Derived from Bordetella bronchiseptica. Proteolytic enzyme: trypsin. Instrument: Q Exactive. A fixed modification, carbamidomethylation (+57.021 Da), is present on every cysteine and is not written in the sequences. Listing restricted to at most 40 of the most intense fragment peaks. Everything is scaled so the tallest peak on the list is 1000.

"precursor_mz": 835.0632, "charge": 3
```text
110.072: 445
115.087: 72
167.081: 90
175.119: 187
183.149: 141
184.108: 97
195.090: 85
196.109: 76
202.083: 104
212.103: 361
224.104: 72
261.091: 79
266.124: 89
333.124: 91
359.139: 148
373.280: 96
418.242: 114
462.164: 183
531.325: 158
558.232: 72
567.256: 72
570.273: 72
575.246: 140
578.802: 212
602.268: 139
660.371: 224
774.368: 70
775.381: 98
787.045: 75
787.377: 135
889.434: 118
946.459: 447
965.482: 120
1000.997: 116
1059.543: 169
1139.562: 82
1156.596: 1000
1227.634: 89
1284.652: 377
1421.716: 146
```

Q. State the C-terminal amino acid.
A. R, that is, arginine.

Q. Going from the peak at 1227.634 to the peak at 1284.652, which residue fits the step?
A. A difference of 57.018 is observed; it matches glycine (G), residue mass 57.021.

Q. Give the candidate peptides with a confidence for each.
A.
1. GSPNM(ox)AGTHNVHGAPLGNDEIAATR 99%

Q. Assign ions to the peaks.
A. y1+ (175.119) | y4+ (418.242) | y5+ (531.325) | y6+ (660.371) | y8+ (889.434) | y9+ (946.459) | y10+ (1059.543) | y11+ (1156.596) | y11++ (578.802) | y12+ (1227.634) | y13+ (1284.652) | y14+ (1421.716) | y19++ (965.482) | y20++ (1000.997) | y23+++ (787.045) | y11-NH3+ (1139.562) | b3-H2O+ (224.104) | b7-CH4SO+ (567.256) | int. PN-CO (184.108) | int. PN (212.103) | int. HGA (266.124) | int. NM(ox)A (333.124) | int. PNM(ox) (359.139) | H immonium (110.072) | y23+++ isotope (787.377)